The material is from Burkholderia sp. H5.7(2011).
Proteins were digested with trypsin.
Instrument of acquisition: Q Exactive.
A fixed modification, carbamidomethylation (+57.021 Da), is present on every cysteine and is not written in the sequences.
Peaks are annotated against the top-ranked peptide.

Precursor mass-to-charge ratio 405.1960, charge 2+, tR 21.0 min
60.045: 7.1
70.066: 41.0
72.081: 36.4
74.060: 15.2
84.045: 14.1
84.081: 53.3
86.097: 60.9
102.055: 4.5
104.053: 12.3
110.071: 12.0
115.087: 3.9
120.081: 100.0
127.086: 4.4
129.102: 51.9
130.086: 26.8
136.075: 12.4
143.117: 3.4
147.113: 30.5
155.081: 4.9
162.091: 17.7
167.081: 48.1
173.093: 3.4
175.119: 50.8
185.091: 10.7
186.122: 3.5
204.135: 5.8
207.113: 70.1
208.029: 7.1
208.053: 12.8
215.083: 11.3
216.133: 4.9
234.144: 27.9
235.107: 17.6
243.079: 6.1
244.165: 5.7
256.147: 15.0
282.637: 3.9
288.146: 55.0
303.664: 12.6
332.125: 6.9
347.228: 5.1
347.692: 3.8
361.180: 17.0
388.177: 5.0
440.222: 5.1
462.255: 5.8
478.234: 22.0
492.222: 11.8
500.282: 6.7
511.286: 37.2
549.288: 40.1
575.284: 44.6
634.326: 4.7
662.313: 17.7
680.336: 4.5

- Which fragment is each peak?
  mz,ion
60.045,Imm-S
70.066,Imm-P
84.081,Imm-K-NH3
104.053,Imm-M
120.081,Imm-F
129.102,y(1)-H2O
130.086,y(1)-NH3
147.113,y(1)
207.113,a(2)
235.107,b(2)
244.165,y(2)
256.147,y(5)-CH4SO^2+
288.146,y(5)^2+
332.125,int PSM[Oxidation]
478.234,y(4)
511.286,y(5)-CH4SO
575.284,y(5)
662.313,y(6)

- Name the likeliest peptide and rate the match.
  FSPSM[Oxidation]PK, almost certain

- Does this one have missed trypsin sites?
  Missed cleavages: none.

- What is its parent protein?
  Glycerol kinase (glpK, A0A0J5XDW6, Burkholderia cepacia), residues 469 to 475; it is shared, with other genes numbering 1.